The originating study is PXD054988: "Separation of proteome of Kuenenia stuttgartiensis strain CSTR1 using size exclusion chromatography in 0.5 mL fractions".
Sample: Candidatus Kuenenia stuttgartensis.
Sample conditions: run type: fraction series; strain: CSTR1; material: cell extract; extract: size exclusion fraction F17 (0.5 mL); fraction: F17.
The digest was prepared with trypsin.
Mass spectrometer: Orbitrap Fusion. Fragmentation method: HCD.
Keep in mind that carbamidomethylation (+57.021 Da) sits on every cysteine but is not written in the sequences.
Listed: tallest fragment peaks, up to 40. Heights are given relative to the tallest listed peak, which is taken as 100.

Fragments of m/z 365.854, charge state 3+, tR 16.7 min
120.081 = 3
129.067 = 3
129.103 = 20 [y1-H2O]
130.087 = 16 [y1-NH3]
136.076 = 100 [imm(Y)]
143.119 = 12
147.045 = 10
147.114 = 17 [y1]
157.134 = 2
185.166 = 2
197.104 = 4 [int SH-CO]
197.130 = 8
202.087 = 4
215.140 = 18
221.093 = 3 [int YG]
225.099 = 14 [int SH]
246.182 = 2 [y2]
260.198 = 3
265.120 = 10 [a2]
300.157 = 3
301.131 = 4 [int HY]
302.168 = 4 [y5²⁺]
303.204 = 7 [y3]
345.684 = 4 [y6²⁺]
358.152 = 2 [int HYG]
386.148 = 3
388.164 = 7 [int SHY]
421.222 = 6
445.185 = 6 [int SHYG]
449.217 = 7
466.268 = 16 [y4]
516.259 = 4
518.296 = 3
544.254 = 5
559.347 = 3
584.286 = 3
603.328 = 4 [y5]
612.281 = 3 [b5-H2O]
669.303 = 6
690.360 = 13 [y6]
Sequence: YEISHYGVK [99%]
PTMs: none; Formula: C51H74N12O15; Monoisotopic mass: 1094.5397 Da; From protein: Serine hydroxymethyltransferase (glyA, A0A2C9CE24); Observed mass: 1094.540 Da; Cleavage: one end was not made by the enzyme